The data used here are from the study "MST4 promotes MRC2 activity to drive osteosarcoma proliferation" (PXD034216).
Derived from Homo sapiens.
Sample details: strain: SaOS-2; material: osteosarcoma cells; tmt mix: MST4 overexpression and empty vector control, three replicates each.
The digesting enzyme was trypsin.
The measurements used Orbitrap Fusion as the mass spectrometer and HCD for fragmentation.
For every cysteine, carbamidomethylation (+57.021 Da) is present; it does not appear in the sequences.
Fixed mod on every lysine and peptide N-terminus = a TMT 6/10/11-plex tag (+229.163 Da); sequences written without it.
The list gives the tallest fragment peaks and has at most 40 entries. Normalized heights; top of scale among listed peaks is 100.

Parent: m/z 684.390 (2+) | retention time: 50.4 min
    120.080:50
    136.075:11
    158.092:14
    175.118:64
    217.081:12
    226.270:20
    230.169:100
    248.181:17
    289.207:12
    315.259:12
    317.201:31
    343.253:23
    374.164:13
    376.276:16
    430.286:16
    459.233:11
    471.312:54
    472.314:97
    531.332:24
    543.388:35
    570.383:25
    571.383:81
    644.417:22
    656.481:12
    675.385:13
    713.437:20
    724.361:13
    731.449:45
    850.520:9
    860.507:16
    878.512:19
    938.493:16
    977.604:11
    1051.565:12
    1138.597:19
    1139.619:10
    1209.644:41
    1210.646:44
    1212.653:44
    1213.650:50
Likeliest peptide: SLTLSFVSER
Confidence in the match: confident
PTMs: only the fixed ones | Share of listed intensity explained: 43% | Bond coverage: 7 of 9 | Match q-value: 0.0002 | Protein: Leucine zipper protein 1 (LUZP1, Q86V48) | Protein positions: 188-197 | Observed mass: 1366.765 Da
Peak identities:
mz,ion
120.080,imm. F
158.092,y1-NH3
175.118,y1
230.169,tag ion
289.207,a1
317.201,b1
374.164,y3-NH3
430.286,b2
531.332,b3
644.417,b4
675.385,parent-H2O^2
713.437,b5-H2O
724.361,y6
731.449,b5
850.520,a6
860.507,b6-H2O
878.512,b6
938.493,y8